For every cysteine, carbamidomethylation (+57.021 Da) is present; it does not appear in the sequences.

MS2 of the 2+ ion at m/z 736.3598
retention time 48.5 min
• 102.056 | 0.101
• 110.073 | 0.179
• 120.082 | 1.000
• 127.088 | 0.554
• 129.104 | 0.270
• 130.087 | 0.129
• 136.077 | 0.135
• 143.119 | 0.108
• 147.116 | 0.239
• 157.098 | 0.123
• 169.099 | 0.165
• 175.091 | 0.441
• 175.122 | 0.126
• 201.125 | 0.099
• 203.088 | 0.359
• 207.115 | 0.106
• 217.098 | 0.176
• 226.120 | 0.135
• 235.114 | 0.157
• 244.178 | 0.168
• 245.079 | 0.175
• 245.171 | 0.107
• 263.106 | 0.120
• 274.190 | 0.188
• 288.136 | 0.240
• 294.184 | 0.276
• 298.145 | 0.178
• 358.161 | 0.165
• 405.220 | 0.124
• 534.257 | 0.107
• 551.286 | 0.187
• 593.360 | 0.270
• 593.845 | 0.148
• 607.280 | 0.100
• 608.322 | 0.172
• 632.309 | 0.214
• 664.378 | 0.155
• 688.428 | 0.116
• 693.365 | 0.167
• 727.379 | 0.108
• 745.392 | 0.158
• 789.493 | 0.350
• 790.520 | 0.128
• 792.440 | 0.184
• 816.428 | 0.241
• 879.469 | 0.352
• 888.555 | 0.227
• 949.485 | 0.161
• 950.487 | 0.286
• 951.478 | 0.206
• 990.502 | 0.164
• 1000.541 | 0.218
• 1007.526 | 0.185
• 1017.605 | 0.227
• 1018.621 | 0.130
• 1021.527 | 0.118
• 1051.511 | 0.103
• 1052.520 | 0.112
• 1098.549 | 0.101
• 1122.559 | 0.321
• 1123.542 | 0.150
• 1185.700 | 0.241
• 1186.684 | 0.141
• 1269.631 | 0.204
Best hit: AMFDQSQIQEFK - very strong, 99%
Modifications: none
Formula: C65H98N16O21S
Precursor mass error: +16.1 ppm
Cleavages seen: 9 of 11
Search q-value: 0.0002
Neutral mass: 1470.705 Da
Residues whose order the peaks leave open: A1-M2, Q9-E10
Ion assignments: immonium E = 102.056 | immonium F = 120.082 | y1-H2O = 129.104 | y1-NH3 = 130.087 | y1 = 147.116 | a2 = 175.091 | b2 = 203.088 | y2 = 294.184 | y3-H2O = 405.220 | y4-NH3 = 534.257 | y4 = 551.286 | y5 = 664.378 | y6 = 792.440 | y7 = 879.469 | y8-NH3 = 990.502 | y8 = 1007.526 | y9 = 1122.559 | y10 = 1269.631

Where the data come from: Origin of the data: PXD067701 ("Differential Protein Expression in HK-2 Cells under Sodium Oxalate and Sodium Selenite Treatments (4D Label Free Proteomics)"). Sample origin: Homo sapiens. Recorded for this sample: strain: HK-2; material: cells. Proteolytic enzyme: trypsin. The mass spectrometer used was Q Exactive, with HCD as the fragmentation method.